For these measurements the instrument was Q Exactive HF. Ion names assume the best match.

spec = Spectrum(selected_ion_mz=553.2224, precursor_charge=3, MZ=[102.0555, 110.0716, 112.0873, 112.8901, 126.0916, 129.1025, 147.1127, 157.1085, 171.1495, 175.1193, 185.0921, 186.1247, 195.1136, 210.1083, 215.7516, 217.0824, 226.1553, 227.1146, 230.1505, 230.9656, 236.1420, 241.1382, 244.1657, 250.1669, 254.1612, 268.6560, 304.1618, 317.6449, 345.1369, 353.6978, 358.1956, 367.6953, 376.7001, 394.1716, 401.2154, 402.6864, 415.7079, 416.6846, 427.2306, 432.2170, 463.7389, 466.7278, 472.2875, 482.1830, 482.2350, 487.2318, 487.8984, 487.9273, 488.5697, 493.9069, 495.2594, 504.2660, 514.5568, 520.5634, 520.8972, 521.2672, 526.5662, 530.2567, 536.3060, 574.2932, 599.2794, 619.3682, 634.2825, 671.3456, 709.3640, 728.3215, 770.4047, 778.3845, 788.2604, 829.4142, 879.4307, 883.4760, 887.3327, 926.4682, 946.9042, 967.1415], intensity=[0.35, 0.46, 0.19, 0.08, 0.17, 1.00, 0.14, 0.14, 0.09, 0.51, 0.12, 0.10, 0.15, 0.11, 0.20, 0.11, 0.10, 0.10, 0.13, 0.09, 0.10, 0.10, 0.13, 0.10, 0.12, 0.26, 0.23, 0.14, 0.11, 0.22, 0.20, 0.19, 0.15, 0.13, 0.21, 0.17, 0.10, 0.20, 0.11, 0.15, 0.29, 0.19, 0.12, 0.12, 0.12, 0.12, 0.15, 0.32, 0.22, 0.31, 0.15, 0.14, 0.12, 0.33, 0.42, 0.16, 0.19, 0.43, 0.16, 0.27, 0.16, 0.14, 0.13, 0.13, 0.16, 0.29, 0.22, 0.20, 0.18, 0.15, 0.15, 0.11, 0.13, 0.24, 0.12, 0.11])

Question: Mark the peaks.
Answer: 102.0555 -> imm. E, 110.0716 -> imm. H, 112.0873 -> imm. R-NH3, 157.1085 -> y1-H2O, 175.1193 -> y1, 304.1618 -> y2, 367.6953 -> b6-H3PO4^2, 416.6846 -> b6^2, 432.2170 -> b7-H3PO4^2, 482.1830 -> y7^2, 520.5634 -> precursor-H3PO4^3, 520.8972 -> precursor-H3PO4^3 M+1, 530.2567 -> y4, 599.2794 -> y5-H3PO4, 728.3215 -> y6-H3PO4

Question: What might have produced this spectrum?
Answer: KRS(ph)WGHES(ph)PEER
Reliability: 0.99

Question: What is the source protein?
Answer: G patch domain-containing protein 8 (GPATCH8, Q9UKJ3), residues 1007 to 1018.

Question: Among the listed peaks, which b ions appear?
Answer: b6.